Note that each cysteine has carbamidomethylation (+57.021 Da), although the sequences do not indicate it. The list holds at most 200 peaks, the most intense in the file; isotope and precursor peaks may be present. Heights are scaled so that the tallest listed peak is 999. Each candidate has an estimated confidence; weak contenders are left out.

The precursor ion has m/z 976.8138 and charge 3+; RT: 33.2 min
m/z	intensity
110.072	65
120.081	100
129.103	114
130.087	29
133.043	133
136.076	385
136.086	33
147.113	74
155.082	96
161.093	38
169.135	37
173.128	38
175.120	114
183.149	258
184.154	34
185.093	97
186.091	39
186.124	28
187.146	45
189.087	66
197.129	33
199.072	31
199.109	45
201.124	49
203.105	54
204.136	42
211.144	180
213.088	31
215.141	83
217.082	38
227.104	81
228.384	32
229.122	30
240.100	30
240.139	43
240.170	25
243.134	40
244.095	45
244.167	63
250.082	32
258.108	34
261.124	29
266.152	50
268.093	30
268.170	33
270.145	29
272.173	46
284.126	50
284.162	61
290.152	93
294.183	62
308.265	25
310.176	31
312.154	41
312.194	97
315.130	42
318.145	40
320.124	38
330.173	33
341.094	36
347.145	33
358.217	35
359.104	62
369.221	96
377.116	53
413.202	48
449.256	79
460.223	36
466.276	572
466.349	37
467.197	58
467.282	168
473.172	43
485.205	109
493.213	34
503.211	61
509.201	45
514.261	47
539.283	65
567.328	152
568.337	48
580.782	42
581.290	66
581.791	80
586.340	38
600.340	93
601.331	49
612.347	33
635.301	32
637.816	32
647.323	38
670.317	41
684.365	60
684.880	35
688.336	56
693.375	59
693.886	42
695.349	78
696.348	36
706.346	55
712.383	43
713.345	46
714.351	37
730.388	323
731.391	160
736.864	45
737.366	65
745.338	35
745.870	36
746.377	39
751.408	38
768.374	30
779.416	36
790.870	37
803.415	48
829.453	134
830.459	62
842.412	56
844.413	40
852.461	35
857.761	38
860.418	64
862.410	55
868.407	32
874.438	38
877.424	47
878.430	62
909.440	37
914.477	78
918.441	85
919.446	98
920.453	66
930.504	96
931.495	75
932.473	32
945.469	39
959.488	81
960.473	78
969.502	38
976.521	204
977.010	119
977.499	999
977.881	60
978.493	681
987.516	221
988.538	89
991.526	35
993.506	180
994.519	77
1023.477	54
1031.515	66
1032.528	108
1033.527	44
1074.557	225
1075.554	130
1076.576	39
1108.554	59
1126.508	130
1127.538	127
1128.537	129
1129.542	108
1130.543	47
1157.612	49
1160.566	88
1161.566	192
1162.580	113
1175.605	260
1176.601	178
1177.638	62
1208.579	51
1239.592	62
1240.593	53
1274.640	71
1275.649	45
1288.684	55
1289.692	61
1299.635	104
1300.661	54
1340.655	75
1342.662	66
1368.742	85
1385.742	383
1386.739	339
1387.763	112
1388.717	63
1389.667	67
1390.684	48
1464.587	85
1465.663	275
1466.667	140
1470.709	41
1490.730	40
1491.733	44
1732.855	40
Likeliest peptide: TSSGSTPLFSSSSPGYPLTSGTVYTPPPR
Conf.: 99%
Chemical formula: C130H198N32O45
Bonds covered: 16 of 28
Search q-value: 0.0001
Protein match: Teneurin-2 (TENM2, Q9NT68)
Protein positions: 322-350
Species: Homo sapiens
Neutral mass: 2927.420 Da
Order not shown by the fragments: T1-S2, S3-F9, S10-P14, G15-Y16
Ions assigned:
- y4, 466.276
- immonium Y, 136.076
- y13, 1385.742
- y13 13C, 1386.739
- y6, 730.388
- y11, 1175.605
- y10, 1074.557
- y9, 987.516
- y11 13C, 1176.601
- y4 13C, 467.282
- y6 13C, 731.391
- y5, 567.328
- y7, 829.453
- y10 13C, 1075.554
- y1, 175.120
- immonium F, 120.081
- TPL internal, 312.194
- y8, 930.504
- y3, 369.221
- y13-NH3, 1368.742
- y4-NH3, 449.256
- b2, 189.087
- b9-H2O, 860.418
- y7 13C, 830.459
- b9, 878.430
- TPL-H2O internal, 294.183
- b6-H2O, 503.211
- y12 13C, 1289.692
- y5^2, 284.162
- y13-H2O^2, 684.365
- y13^2, 693.375
- y12, 1288.684
- y11-H2O, 1157.612
- y15^2, 803.415
- y5 13C, 568.337
- b8-H2O, 713.345
- y2, 272.173
- y6-H2O, 712.383
- b4-H2O, 315.130
- PGY internal, 318.145
- a2, 161.093
- y9-H2O, 969.502
- b8-H2O 13C, 714.351
- b3-H2O, 258.108

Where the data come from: The sample is from Homo sapiens. The digest was prepared with trypsin. Fragmentation: HCD; instrument: Orbitrap Fusion Lumos.